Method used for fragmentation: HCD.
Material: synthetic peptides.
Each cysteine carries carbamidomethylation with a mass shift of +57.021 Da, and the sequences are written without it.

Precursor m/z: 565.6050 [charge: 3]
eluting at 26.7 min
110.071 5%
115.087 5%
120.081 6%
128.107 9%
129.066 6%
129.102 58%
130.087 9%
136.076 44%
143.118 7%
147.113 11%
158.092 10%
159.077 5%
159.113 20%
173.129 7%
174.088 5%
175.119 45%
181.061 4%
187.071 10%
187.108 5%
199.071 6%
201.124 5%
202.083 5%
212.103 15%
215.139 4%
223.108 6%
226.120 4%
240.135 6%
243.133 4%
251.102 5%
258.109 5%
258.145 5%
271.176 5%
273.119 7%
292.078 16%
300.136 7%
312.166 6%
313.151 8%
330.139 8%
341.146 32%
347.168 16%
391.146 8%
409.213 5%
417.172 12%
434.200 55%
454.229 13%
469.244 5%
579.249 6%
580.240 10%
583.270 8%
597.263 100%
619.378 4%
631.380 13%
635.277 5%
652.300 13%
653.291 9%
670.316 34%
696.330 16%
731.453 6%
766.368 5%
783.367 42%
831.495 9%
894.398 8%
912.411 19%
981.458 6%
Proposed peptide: NSKPNELESVYSGDR (confidence 0.99)
Elemental formula: C70H111N21O28
Theoretical neutral mass: 1693.7907 Da
Explained intensity: 70%
Backbone bonds with an ion: 9 of 14
Precursor neutral mass: 1693.793 Da
Assigned peaks:
y1	175.119
y3	347.168
y3++	174.088
y4	434.200
y5	597.263
y6	696.330
y7	783.367
y8	912.411
b2	202.083
b6	670.316
y1-NH3	158.092
y2-NH3	273.119
y3-NH3	330.139
y4-NH3	417.172
y5-H2O	579.249
y5-NH3	580.240
y8-H2O	894.398
b3-H2O	312.166
b3-NH3	313.151
b6-H2O	652.300
b6-NH3	653.291
b7-NH3	766.368
b9-H2O	981.458
internal SV-CO	159.113
internal SV	187.108
internal PN	212.103
internal EL-CO	215.139
internal YS-CO	223.108
internal EL	243.133
internal YS	251.102
internal PNE	341.146
internal PNEL	454.229
internal KPNE	469.244
internal PNELE	583.270
imm(Y)	136.076